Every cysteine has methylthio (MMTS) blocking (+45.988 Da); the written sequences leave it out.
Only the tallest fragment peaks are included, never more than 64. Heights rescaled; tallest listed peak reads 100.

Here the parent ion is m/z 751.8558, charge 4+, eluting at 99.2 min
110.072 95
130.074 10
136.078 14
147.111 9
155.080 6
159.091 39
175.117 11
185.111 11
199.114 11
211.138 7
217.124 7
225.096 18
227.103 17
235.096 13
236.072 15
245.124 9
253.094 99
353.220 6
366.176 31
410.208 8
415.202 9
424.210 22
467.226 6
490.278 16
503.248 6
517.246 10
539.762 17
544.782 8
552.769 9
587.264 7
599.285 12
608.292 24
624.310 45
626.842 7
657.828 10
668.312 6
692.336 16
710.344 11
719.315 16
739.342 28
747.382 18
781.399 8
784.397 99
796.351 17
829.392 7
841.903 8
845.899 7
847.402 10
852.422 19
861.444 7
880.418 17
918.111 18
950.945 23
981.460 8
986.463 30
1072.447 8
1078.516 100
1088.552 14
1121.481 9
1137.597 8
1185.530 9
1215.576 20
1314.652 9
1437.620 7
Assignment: DHLTAATHWASMDPGVVHPELN[Deamidated]GAAYSR
Match confidence: high, 99%
Competing matches: -
Chemical formula: C131H194N38O42S; Theoretical neutral mass: 3003.3934 Da; Bonds covered: 18 of 27; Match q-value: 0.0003; Taxon: Gallus gallus; Neutral mass: 3003.394 Da; Order taken from the database: D1-H2, A5-T7, S11-M12, P14-G15, G23-S27
Annotated peaks:
110.072 95 Imm-H
130.074 10 none
136.078 14 Imm-Y
147.111 9 none
155.080 6 int PG
159.091 39 Imm-W
175.117 11 y(1)
185.111 11 none
199.114 11 none
211.138 7 none
217.124 7 none
225.096 18 a(2)
227.103 17 int PE
235.096 13 none
236.072 15 none
245.124 9 y(2)-NH3
253.094 99 b(2)
353.220 6 int PGVV
366.176 31 b(3)
410.208 8 none
415.202 9 b(8)-H2O(2+)
424.210 22 b(8)(2+)
467.226 6 b(4)
490.278 16 int PGVVH
503.248 6 none
517.246 10 b(9)(2+)
539.762 17 y(10)(2+)
544.782 8 none
552.769 9 b(10)(2+)
587.264 7 none
599.285 12 y(11)-H2O(2+)
608.292 24 y(11)(2+)
624.310 45 y(6)
626.842 7 none
657.828 10 y(12)(2+)
668.312 6 none
692.336 16 b(7)-H2O
710.344 11 b(7)
719.315 16 b(13)(2+)
739.342 28 y(7)
747.382 18 none
781.399 8 none
784.397 99 y(15)(2+)
796.351 17 b(15)(2+)
829.392 7 b(8)-H2O
841.903 8 y(16)(2+)
845.899 7 b(16)(2+)
847.402 10 b(8)
852.422 19 y(8)
861.444 7 none
880.418 17 y(25)(3+)
918.111 18 y(26)(3+)
950.945 23 y(18)(2+)
981.460 8 y(9)
986.463 30 y(19)(2+)
1072.447 8 none
1078.516 100 y(10)
1088.552 14 none
1121.481 9 none
1137.597 8 none
1185.530 9 none
1215.576 20 y(11)
1314.652 9 y(12)
1437.620 7 b(13)

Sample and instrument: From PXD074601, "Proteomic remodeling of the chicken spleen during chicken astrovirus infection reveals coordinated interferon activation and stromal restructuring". The sample was prepared from Gallus gallus. Sample details: strain: specific-pathogen-free White Leghorn; material: spleen; time: 4 days post-infection. The proteins underwent trypsin digestion. Mass spectrometer: Q Exactive.